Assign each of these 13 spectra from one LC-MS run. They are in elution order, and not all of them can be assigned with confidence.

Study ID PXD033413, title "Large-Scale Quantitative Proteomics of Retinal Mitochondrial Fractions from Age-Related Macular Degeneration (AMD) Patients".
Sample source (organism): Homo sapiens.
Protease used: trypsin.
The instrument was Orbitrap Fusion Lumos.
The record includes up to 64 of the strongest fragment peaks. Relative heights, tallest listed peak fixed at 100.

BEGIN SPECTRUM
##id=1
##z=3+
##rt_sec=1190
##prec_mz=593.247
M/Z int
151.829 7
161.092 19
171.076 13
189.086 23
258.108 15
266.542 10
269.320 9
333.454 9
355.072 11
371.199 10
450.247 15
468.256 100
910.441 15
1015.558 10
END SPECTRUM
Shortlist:
1) STSSETDC[Carbamidomethyl]NDNVPSHK	0.90
Chemical formula: C68H108N22O32S
Calculated mass: 1776.7221 Da
Matched intensity: 79%
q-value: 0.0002
From protein: GRB2-associated-binding protein 1 (GAB1, Q13480)
Position in protein: 206-221
Stretches of unproven order: S1-T2, S3-C8, N9-V12, S14-K16
What each peak is: 161.09 is a(2), 171.08 is b(2)-H2O, 189.09 is b(2), 258.11 is b(3)-H2O, 371.20 is y(3), 450.25 is y(4)-H2O, 468.26 is y(4), 910.44 is y(8)

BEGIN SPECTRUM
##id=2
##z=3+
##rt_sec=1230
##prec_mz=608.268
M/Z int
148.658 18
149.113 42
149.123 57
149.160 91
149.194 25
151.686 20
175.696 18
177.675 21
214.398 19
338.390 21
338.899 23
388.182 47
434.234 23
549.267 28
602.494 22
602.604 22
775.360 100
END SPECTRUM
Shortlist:
1) STGEKEEGETPEDTGTR	0.60
What each peak is: 388.18 is y(7)(2+), 434.23 is y(4), 549.27 is y(5), 602.60 is p-NH3(3+), 775.36 is y(7)

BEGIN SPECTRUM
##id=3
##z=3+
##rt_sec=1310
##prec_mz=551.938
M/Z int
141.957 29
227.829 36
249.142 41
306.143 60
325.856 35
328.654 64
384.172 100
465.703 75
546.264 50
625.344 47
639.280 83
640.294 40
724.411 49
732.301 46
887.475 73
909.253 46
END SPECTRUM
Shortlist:
1) RQGC[Carbamidomethyl]HQYVIHNNK	0.90
Chemical formula: C69H108N26O20S
Calculated mass: 1652.7954 Da
Matched intensity: 55%
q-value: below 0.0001
From protein: Insulin receptor (INSR, P06213)
Position in protein: 298-310
Stretches of unproven order: R1-H5, I9-K13
What each peak is: 384.17 is b(6)(2+), 465.70 is b(7)(2+), 546.26 is p-NH3(3+), 625.34 is y(5), 639.28 is b(5), 724.41 is y(6), 887.48 is y(7)

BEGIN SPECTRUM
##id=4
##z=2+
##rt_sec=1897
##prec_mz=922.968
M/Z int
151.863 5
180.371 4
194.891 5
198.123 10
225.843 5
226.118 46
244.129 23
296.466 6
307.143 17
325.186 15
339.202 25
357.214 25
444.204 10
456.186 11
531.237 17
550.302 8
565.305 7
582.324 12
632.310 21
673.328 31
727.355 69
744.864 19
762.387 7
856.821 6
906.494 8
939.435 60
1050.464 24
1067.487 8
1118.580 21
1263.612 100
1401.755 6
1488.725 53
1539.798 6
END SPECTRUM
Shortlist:
1) DKLPQPVQPDPVSHC[Carbamidomethyl]K	0.99
Chemical formula: C80H129N23O25S
Calculated mass: 1843.9251 Da
Matched intensity: 84%
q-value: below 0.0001
From protein: Integrin beta-1 (ITGB1, P05556)
Position in protein: 677-692
Stretches of unproven order: D1-K2, P4-Q5, P6-V7, P9-D10, P11-V12, C15-K16
What each peak is: 226.12 is b(2)-H2O, 244.13 is b(2), 307.14 is y(2), 325.19 is internal QPV, 339.20 is b(3)-H2O, 357.21 is b(3), 444.20 is y(3), 531.24 is y(4), 565.31 is b(5)-NH3, 582.32 is b(5), 632.31 is y(11)(2+), 727.36 is y(6), 744.86 is y(13)(2+), 906.49 is b(8), 939.44 is y(8), 1050.46 is y(9)-NH3, 1067.49 is y(9), 1118.58 is b(10), 1263.61 is y(11), 1488.73 is y(13)

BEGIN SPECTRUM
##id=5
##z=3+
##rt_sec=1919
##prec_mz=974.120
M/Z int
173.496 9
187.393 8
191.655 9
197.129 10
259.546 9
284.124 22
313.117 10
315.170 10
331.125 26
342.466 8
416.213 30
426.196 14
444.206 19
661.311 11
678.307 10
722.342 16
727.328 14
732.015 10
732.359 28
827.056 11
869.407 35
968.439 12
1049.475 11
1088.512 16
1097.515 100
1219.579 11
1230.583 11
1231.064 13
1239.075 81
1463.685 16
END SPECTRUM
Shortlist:
1) GASDLPGEPPAEGAAHTASSAQADC[Carbamidomethyl]TARPK	0.60
What each peak is: 284.12 is internal PGE, 313.12 is b(4)-H2O, 331.13 is b(4), 416.21 is a(5), 426.20 is b(5)-H2O, 444.21 is b(5), 727.33 is b(8), 968.44 is p-NH3(3+), 1088.51 is y(22)-H2O(2+), 1097.52 is y(22)(2+), 1239.08 is y(25)(2+), 1463.69 is y(14)

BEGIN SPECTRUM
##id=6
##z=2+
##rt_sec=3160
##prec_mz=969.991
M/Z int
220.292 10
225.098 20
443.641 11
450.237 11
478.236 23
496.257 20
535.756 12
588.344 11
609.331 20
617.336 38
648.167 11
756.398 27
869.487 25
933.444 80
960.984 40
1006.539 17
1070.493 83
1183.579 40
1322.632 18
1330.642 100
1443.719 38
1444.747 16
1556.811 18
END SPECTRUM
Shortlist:
1) HSASLIFLHGSGDSGQGLR	0.90
Chemical formula: C83H131N27O27
Calculated mass: 1937.9708 Da
Matched intensity: 90%
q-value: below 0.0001
From protein: Lysophospholipase-like protein 1 (LYPLAL1, Q5VWZ2)
Position in protein: 20-38
Stretches of unproven order: H1-S2, A3-S4, G10-D13, S14-R19
What each peak is: 225.10 is b(2), 478.24 is b(5)-H2O, 496.26 is b(5), 535.76 is y(11)(2+), 609.33 is b(6), 617.34 is y(6), 756.40 is b(7), 869.49 is b(8), 933.44 is y(10), 960.98 is p-H2O(2+), 1006.54 is b(9), 1070.49 is y(11), 1183.58 is y(12), 1322.63 is b(13), 1330.64 is y(13), 1443.72 is y(14), 1556.81 is y(15)

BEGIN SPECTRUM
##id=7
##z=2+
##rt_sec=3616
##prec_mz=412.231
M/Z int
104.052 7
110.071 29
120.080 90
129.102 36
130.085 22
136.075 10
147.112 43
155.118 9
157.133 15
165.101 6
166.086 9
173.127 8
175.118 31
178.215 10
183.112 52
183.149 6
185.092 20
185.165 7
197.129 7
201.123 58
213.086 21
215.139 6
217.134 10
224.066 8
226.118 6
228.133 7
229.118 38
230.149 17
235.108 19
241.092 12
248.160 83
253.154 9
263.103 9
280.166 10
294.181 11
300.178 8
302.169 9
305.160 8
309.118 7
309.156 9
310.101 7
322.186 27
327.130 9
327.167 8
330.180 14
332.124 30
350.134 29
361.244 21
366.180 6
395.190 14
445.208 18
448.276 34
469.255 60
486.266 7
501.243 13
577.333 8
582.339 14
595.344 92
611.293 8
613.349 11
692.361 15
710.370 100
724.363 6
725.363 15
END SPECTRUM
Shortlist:
1) LDFSITK	0.99
Chemical formula: C38H62N8O12
Calculated mass: 822.4487 Da
Matched intensity: 58%
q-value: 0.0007
From protein: Dolichyl-diphosphooligosaccharide--protein glycosyltransferase subunit 1 (RPN1, P04843)
Position in protein: 459-465
Stretches of unproven order: none
What each peak is: 120.08 is imm(F), 129.10 is y(1)-H2O, 130.09 is y(1)-NH3, 147.11 is y(1), 197.13 is internal IT-H2O, 201.12 is a(2), 215.14 is internal IT, 229.12 is b(2), 230.15 is y(2)-H2O, 235.11 is internal FS, 248.16 is y(2), 263.10 is internal DF, 302.17 is internal SIT, 332.12 is internal DFS-H2O, 350.13 is internal DFS, 361.24 is y(3), 445.21 is b(4)-H2O, 448.28 is y(4), 577.33 is y(5)-H2O, 595.34 is y(5), 692.36 is y(6)-H2O, 710.37 is y(6)

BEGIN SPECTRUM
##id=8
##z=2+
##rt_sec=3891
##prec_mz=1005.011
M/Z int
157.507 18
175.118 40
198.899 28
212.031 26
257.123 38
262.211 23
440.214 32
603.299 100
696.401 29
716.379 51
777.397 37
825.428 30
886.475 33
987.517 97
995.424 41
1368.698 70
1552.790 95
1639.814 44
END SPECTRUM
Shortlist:
1) QQLSPSPGQEAGILPETEK	0.90
Chemical formula: C86H141N23O32
Calculated mass: 2008.0113 Da
Matched intensity: 60%
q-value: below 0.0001
From protein: Cytoplasmic polyadenylation element-binding protein 4 (CPEB4, Q17RY0)
Position in protein: 94-112
Stretches of unproven order: P5-S6, P7-A11, G12-I13, P15-K19
What each peak is: 257.12 is b(2), 440.21 is b(4)-NH3, 603.30 is y(5), 716.38 is y(6), 777.40 is b(8)-H2O, 886.48 is y(8), 1368.70 is y(13), 1552.79 is y(15), 1639.81 is y(16)

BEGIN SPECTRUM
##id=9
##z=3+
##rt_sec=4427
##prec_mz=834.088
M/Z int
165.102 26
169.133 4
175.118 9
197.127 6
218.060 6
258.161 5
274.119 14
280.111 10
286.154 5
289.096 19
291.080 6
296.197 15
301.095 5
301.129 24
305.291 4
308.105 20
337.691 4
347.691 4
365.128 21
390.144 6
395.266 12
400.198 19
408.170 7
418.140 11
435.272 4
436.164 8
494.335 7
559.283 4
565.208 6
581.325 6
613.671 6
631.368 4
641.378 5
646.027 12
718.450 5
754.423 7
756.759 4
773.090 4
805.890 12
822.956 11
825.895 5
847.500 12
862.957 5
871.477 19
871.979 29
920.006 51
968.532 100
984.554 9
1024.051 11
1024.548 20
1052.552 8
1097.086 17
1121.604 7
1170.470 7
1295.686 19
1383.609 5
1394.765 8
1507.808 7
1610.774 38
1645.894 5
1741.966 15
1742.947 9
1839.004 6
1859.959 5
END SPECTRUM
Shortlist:
1) FC[Carbamidomethyl]GAEPPPHLVSSHHELAVLFR	0.99
Chemical formula: C114H170N32O30S
Calculated mass: 2499.2481 Da
Matched intensity: 62%
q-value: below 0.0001
From protein: Membrane frizzled-related protein (MFRP, Q9BY79)
Position in protein: 376-397
Stretches of unproven order: F1-C2, L17-V19, L20-F21
What each peak is: 175.12 is y(1), 218.06 is internal C[Carbamidomethyl]G, 280.11 is a(2), 289.10 is internal C[Carbamidomethyl]GA, 308.11 is b(2), 365.13 is b(3), 408.17 is a(4), 418.14 is internal C[Carbamidomethyl]GAE, 435.27 is y(3), 436.16 is b(4), 565.21 is b(5), 641.38 is internal PPPHLV, 718.45 is y(6), 754.42 is y(13)(2+), 822.96 is y(14)(2+), 847.50 is y(7), 862.96 is y(15)-NH3(2+), 871.48 is y(15)(2+), 871.98 is y(15)(2+) isotope, 920.01 is y(16)(2+), 968.53 is y(17)(2+), 984.55 is y(8), 1024.05 is y(18)-H2O(2+), 1024.55 is y(18)-NH3(2+), 1097.09 is y(20)(2+), 1121.60 is y(9), 1295.69 is y(11), 1394.77 is y(12), 1507.81 is y(13), 1741.97 is y(15), 1839.00 is y(16)

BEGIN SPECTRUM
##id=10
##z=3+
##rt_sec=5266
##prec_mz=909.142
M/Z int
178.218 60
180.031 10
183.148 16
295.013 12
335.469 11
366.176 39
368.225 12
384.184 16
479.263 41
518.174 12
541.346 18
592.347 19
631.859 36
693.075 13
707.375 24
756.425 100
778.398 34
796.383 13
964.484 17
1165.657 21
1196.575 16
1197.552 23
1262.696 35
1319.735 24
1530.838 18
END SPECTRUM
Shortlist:
1) SGAVAGGPDTPSAQPLGPPALQPGPGLSTK	0.60
What each peak is: 631.86 is y(13)(2+), 756.43 is y(8), 1165.66 is y(12), 1262.70 is y(13), 1319.74 is y(14)

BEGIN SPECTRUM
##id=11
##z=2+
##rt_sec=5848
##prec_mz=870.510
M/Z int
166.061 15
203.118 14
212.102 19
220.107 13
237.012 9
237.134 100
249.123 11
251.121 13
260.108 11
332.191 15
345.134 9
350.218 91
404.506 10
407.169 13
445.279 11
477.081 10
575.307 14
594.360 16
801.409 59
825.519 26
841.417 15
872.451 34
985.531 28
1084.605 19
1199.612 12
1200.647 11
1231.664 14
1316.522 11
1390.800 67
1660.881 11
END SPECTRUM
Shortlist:
1) VHLPNGSPIPAVLLANK	0.90
Chemical formula: C80H134N22O21
Calculated mass: 1739.0094 Da
Matched intensity: 47%
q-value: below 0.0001
From protein: Ras-related protein Rab-32 (RAB32, Q13637)
Position in protein: 128-144
Stretches of unproven order: V1-H2, P4-I9, P10-L13, A15-K17
What each peak is: 212.10 is internal PN, 237.13 is b(2), 332.19 is y(3), 350.22 is b(3), 445.28 is y(4), 825.52 is y(8), 1390.80 is y(14)
Another precursor seems to contribute: FMQTFVLAPEGSVANK, 2+, precursor 869.94. Ions: 801.41 is y(8), 872.45 is y(9), 985.53 is y(10), 1084.61 is y(11), 1231.66 is y(12)

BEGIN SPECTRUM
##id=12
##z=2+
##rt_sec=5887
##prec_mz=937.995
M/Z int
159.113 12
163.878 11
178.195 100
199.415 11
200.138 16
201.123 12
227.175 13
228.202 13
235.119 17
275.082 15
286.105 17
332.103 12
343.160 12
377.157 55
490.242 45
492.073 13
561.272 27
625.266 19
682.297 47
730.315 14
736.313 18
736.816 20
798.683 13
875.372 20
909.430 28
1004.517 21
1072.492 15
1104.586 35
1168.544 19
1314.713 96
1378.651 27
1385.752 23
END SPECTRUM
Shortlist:
1) [Gln->pyro-Glu]-QHQLAPLPAQAVFASGTR	0.60
What each peak is: 377.16 is b(3), 490.24 is b(4), 561.27 is b(5), 1104.59 is y(11), 1314.71 is y(13), 1385.75 is y(14)

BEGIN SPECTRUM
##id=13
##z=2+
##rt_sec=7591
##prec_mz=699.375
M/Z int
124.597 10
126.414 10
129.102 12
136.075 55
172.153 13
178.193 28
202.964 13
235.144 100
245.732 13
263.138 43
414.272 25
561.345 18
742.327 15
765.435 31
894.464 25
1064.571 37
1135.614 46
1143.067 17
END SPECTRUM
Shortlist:
1) YVAGIEGFFGPLK	0.99
Chemical formula: C69H100N14O17
Calculated mass: 1396.7391 Da
Matched intensity: 77%
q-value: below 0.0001
From protein: Protein sel-1 homolog 3 (SEL1L3, Q68CR1)
Position in protein: 407-419
Stretches of unproven order: Y1-V2, G4-I5, G7-F8, G10-K13
What each peak is: 129.10 is y(1)-H2O, 136.08 is imm(Y), 235.14 is a(2), 263.14 is b(2), 414.27 is y(4), 561.35 is y(5), 765.44 is y(7), 894.46 is y(8), 1064.57 is y(10), 1135.61 is y(11)